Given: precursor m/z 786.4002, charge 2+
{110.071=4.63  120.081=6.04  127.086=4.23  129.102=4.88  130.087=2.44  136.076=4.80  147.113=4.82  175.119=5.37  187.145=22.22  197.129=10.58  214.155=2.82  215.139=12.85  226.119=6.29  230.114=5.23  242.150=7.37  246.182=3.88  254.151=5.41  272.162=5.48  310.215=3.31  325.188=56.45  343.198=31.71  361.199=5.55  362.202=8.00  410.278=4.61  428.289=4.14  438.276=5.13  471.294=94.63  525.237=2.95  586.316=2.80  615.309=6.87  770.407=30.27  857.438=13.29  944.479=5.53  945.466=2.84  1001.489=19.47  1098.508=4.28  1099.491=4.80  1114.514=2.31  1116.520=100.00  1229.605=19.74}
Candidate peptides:
1. AGITIN[+0.9840]GSSPSDPQVK, probability 99%
Modifications: deamidation on N6 | Chemical formula: C66H110N18O26 | Explained intensity: 88% | Backbone bonds with an ion: 11 of 15 | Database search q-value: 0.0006 | Order not shown by the fragments: A1-I3, P10-S11, P13-Q14
Ions assigned:
{110.071=4.63(?)  120.081=6.04(?)  127.086=4.23(?)  129.102=4.88(y(1)-H2O)  130.087=2.44(y(1)-NH3)  136.076=4.80(?)  147.113=4.82(y(1))  175.119=5.37(?)  187.145=22.22(int(IT-CO))  197.129=10.58(int(IT-H2O))  214.155=2.82(a(3))  215.139=12.85(int(IT))  226.119=6.29(int(PQ))  230.114=5.23(?)  242.150=7.37(b(3))  246.182=3.88(y(2))  254.151=5.41(int(GIT-H2O))  272.162=5.48(int(GIT))  310.215=3.31(?)  325.188=56.45(b(4)-H2O)  343.198=31.71(b(4))  361.199=5.55(?)  362.202=8.00(?)  410.278=4.61(?)  428.289=4.14(?)  438.276=5.13(b(5)-H2O)  471.294=94.63(y(4))  525.237=2.95(?)  586.316=2.80(y(5))  615.309=6.87(y(12)²⁺)  770.407=30.27(y(7))  857.438=13.29(y(8))  944.479=5.53(y(9))  945.466=2.84(?)  1001.489=19.47(y(10))  1098.508=4.28(y(11)-H2O)  1099.491=4.80(y(11)-NH3)  1114.514=2.31(?)  1116.520=100.00(y(11))  1229.605=19.74(y(12))}

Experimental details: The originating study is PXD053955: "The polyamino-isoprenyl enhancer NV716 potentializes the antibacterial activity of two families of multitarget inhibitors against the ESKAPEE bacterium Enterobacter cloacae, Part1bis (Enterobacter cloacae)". The sample under study is from Enterobacter cloacae. Recorded for this sample: strain: ATCC 23355; material: cell lysate; extract: streptavidin enrichment of click-labelled proteins. Proteins were proteolysed with trypsin. The instrument was Q Exactive Plus. The peak lists were processed by MaxQuant, which moves fragments of known charge to their 1+ m/z.